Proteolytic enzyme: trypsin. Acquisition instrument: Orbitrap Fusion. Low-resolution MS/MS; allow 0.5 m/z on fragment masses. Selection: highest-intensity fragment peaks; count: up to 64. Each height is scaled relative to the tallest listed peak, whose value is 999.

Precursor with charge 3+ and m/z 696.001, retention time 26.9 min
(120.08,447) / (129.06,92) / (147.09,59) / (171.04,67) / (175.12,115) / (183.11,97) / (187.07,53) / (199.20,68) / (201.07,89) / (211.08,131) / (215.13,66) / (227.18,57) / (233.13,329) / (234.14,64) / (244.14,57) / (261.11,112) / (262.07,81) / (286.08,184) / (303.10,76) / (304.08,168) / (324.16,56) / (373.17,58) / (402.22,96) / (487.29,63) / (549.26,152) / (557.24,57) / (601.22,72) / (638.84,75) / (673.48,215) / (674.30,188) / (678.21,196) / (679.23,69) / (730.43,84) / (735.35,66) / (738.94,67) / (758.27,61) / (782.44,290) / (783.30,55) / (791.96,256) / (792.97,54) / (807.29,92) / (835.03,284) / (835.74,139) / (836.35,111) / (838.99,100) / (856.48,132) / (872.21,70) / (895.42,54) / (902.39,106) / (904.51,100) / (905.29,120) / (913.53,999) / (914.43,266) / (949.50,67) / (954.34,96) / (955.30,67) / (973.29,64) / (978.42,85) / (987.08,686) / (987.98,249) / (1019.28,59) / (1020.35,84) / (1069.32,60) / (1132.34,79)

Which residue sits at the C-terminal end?
Arginine, written R.

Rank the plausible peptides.
  IFNEIREDDFEEFVQR - firm

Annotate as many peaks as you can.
{"immonium F": 120.08, "y1": 175.12, "a2": 233.13, "b2": 261.11, "y2-NH3": 286.08, "y2": 303.10, "y3": 402.22, "y4": 549.26, "y5": 678.21, "y5 M+1": 679.23, "y11++": 735.35, "y12++": 791.96, "y6": 807.29, "y13++": 856.48, "b7": 902.39, "y14-H2O++": 904.51, "y14++": 913.53, "y7": 954.34, "y7 M+1": 955.30, "y15-NH3++ or y15-H2O++": 978.42, "y15++": 987.08, "y8": 1069.32, "b9": 1132.34}

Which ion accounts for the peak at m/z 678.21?
At m/z 678.21: y5, corresponding to the last 5 residues (EFVQR), charge 1+.

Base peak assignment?
m/z 913.53 is due to y14++, that is, the last 14 residues (NEIREDDFEEFVQR), charge 2+.

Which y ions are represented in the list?
y1, y2, y3, y4, y5, y6, y7, y8, y11, y12, y13, y14 and y15.

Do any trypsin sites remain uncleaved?
1 left uncut: after R6.